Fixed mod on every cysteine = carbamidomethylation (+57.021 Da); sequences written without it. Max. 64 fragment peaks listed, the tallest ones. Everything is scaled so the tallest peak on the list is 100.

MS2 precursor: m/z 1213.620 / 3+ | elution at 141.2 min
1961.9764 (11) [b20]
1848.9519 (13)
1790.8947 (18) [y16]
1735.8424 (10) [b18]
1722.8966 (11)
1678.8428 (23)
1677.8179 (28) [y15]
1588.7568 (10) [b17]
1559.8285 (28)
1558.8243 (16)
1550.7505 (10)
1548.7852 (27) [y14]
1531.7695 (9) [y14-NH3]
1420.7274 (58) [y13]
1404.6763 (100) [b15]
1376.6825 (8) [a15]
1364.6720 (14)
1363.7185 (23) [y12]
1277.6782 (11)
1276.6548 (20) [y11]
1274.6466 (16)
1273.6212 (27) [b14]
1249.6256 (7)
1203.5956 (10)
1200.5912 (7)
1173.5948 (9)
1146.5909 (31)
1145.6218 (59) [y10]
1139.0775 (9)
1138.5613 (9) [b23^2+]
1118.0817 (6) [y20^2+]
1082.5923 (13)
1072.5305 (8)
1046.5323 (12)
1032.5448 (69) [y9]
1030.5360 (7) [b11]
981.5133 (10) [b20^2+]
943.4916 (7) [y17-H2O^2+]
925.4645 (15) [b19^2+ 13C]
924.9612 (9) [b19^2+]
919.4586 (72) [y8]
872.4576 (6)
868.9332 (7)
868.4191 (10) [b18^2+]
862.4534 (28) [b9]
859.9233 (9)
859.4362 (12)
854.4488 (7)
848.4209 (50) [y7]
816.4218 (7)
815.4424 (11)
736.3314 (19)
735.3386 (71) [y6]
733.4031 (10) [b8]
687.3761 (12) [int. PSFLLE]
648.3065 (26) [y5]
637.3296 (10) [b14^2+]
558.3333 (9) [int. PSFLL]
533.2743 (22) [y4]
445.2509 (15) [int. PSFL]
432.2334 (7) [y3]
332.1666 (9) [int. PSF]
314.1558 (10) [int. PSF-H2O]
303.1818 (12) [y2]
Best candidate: SAAHPGLVEPADGAMPSFLLEQGSMILALSDTEQR, secure
PTMs: none
Formula: C157H252N42O53S2
Calculated mass: 3637.7756 Da
Observed mass: 3637.838 Da
Residues the ladder does not order: S1-V8, P10-A11, D12-A14, P16-S17, Q34-R35

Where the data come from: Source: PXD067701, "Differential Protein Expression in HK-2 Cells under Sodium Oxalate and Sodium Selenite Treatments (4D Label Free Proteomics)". The sample under study is from Homo sapiens. Sample details: strain: HK-2; material: cells; treatment: sodium oxalate. The proteins were cleaved with trypsin. Spectra were acquired by HCD fragmentation; the instrument was Q Exactive.